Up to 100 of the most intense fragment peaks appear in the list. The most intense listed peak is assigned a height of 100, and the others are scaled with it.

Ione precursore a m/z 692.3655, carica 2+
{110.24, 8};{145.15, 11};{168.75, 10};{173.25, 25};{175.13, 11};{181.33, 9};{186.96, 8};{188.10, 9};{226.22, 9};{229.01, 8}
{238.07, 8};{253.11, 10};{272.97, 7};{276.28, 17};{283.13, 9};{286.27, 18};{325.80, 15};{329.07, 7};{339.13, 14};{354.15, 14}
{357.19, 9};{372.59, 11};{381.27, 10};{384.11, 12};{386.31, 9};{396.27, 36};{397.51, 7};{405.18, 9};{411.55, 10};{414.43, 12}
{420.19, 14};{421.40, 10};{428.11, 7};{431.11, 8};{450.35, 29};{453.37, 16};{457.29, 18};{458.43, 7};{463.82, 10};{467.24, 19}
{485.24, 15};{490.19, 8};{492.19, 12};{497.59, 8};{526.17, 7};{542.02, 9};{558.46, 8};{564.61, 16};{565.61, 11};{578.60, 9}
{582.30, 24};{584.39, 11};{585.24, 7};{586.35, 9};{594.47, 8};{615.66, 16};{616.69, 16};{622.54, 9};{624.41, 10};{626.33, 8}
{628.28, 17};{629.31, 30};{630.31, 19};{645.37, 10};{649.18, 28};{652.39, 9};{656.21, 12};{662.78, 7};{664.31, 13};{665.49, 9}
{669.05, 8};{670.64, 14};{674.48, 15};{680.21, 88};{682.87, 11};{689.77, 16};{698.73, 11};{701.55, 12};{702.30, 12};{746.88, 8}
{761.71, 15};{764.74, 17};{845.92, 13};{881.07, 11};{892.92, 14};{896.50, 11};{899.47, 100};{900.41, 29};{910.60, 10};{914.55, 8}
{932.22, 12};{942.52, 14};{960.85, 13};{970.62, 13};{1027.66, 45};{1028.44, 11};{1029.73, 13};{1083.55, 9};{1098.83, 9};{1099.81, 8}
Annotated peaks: 175.13 y1 +R; 276.28 y2 +T; 701.55 y7; 899.47 y9 +PT; 970.62 y10 +A; 1027.66 y11 +G; 173.25 b2 +TA; 286.27 b3 +L; 357.19 b4 +A; 414.43 b5 +G; 485.24 b6 +A; 582.30 b7 +P; 339.13 b4-H2O; 396.27 b5-H2O; 467.24 b6-H2O; 145.15 a2; 329.07 a4; 386.31 a5; 457.29 a6; 900.41 y9 isotope
Suggested sequence: TALAGAPTAPAADTR (secure, 99%)
Monoisotopic mass: 1382.7154 Da; Precursor mass error: +0.8 ppm; Cleavages seen: 9 of 14; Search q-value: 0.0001; Observed mass: 1382.716 Da; Order not fixed by the main ion series: T1-A2, A9-D13

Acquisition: This one is from Methylorubrum extorquens PA1. Sample details: strain: PA1; material: bacterial cells; setting: in planta (Arabidopsis thaliana phyllosphere). Digestion of the proteins employed trypsin. For these measurements the instrument was Orbitrap Fusion and fragmentation was done by HCD. Fragment masses are of low resolution, good to about 0.5 m/z.